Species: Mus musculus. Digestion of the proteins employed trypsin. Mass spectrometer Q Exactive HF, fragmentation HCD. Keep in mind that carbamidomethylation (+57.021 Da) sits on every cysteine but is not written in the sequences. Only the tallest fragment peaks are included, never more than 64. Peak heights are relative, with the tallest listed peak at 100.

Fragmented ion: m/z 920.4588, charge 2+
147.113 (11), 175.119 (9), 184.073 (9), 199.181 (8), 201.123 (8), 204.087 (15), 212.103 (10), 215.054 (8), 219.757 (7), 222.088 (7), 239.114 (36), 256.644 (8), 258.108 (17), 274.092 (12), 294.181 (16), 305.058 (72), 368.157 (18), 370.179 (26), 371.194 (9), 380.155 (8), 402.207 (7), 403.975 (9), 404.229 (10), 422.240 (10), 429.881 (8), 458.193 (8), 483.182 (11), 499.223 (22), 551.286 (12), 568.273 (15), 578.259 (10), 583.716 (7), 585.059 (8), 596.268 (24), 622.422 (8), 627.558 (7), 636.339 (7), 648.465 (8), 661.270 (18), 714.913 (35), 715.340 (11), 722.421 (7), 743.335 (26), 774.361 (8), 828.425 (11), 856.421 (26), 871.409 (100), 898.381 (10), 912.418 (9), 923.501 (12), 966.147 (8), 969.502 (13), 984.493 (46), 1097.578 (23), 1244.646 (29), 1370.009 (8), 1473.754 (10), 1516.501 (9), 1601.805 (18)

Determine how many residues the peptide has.
Its length is 15 residues.

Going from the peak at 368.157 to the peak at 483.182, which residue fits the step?
The spacing comes out at 115.025. That corresponds to aspartate (D), residue mass 115.027.

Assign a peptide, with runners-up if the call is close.
THEDLFIIPIPNCDR (very strong, 99%)

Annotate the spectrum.
175.119 y1+; 212.103 internal PN; 239.114 b2+; 368.157 b3+; 422.240 internal PIPN; 483.182 b4+; 568.273 a5+; 578.259 b5-H2O+; 596.268 b5+; 661.270 y5+; 715.340 a6+; 743.335 b6+; 774.361 y6+; 828.425 a7+; 856.421 b7+; 871.409 y7+; 969.502 b8+; 984.493 y8+; 1097.578 y9+; 1244.646 y10+; 1601.805 y13+